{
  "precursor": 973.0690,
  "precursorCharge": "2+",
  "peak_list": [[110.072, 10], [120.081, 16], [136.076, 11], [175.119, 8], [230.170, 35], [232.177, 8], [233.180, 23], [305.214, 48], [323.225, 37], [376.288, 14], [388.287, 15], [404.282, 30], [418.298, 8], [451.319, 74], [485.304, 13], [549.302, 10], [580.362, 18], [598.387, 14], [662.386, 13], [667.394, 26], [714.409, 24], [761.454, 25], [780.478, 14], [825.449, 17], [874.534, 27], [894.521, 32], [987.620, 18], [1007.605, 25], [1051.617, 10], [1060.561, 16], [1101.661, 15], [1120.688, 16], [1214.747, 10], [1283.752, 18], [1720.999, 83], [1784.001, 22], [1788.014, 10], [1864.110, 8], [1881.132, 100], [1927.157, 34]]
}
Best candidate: [TMTpro]-PM[Oxidation]IYLINLSEK[TMTpro] (likely, 80%); [TMTpro]-P[Oxidation]MIYLINLSEK[TMTpro] (long shot, 15%)
The peaks do not settle the modification site.
From protein: Obg-like ATPase 1 (OLA1, A0A9F2QYY7)
Protein positions: 229-239
Neutral mass: 1944.123 Da
Fragment matches under the best match:
  451.319 y1
  305.214 cleaved tag
  894.521 y5
  874.534 b5-CH4SO
  667.394 y3
  761.454 b4-CH4SO
  1007.605 y6
  580.362 y2
  987.620 b6-CH4SO
  1283.752 y8
  825.449 b4
  1120.688 y7
  1101.661 b7-CH4SO
  780.478 y4
  598.387 b3-CH4SO
  485.304 b2-CH4SO
  662.386 b3
  136.076 imm. Y
  549.302 b2
  1214.747 b8-CH4SO
  1051.617 b6

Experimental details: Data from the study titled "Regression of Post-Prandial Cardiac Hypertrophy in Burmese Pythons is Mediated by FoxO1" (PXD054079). Sample origin: Python bivittatus. Experimental condition: material: heart ventricle tissue; mixed: pooled feeding timepoints (TMT multiplex). Proteins were cut into peptides with trypsin. Mass spectrometer: Q Exactive HF-X. Processing: isotope clusters collapsed and converted to charge 1; other peaks left as measured.